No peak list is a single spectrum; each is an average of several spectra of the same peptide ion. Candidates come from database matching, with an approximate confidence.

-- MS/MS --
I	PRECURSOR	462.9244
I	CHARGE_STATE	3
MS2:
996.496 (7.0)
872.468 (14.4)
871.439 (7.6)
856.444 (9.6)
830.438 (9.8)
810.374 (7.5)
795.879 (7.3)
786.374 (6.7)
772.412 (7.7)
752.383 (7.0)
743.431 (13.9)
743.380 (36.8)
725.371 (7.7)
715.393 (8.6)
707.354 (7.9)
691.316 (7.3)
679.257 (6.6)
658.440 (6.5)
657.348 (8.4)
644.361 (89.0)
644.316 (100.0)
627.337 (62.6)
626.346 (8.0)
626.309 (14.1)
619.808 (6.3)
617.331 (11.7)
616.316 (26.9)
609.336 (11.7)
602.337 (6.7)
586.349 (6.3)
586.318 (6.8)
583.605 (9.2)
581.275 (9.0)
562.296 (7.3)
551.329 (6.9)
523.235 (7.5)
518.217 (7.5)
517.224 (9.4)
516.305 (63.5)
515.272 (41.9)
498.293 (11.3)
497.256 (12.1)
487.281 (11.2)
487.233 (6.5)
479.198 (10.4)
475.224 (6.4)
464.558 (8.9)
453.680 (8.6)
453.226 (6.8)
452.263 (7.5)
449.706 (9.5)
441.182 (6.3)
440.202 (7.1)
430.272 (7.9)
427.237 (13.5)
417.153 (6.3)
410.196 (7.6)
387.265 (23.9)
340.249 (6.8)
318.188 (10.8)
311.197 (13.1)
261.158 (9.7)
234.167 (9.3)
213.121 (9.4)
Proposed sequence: KVSAEEVQELVR
How sure: 90%
Modifications: none
Bonds covered: 5 of 11
Peak identities:
387.265	y3
417.153	int(SAEE)
487.281	a5
498.293	y4-18
515.272	b5
516.305	y4
616.316	a6
626.309	b6-18
626.346	y5-18
627.337	y5-17
644.316	b6
644.361	y5
715.393	a7
725.371	b7-18
743.380	b7
743.431	y6
871.439	b8
872.468	y7

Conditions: Material from Zea mays was analysed. Note that fragmentation was by CID.